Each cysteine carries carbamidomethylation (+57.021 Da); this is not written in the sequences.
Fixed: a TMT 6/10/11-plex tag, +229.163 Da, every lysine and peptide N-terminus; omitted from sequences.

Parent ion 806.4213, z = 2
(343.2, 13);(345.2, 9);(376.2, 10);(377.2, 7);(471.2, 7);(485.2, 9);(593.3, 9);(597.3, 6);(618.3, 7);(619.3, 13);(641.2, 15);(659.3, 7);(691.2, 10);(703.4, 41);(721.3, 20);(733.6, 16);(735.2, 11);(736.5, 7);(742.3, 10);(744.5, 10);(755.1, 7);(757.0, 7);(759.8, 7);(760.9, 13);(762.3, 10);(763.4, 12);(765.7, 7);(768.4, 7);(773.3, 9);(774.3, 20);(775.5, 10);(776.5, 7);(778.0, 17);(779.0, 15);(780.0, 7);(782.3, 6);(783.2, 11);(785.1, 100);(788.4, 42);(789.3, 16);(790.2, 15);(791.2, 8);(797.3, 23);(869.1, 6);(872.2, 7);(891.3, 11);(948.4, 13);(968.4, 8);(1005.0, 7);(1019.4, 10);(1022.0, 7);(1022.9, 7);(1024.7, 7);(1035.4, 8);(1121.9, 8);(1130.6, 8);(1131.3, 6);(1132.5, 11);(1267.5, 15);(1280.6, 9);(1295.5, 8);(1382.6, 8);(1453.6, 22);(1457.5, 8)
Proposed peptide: SYLQGTCVEGLR
Assignment confidence: 99%
Elemental formula: C66[13C]4H115N18[15N]O22S
Calculated monoisotopic mass: 1610.8289 Da
Explained intensity: 19%
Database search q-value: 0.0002
Precursor neutral mass: 1610.828 Da
Matched peaks: [(345.2, "y3"), (593.3, "b3"), (703.4, "b4-H2O"), (721.3, "b4"), (797.3, "precursor-H2O++"), (891.3, "y8"), (1019.4, "y9"), (1132.5, "y10"), (1267.5, "b9"), (1295.5, "y11")]

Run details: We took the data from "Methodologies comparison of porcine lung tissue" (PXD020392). The material is from Sus scrofa domesticus. Conditions of this sample: material: lung tissue; tmt mix: control and hydrogen sulfide inhalation lung samples; fraction: fraction 4. Peptides were produced with trypsin as the protease. The instrument was Orbitrap Fusion Lumos, and the fragmentation method was CID. MS2 resolution: low (0.5 m/z tolerance).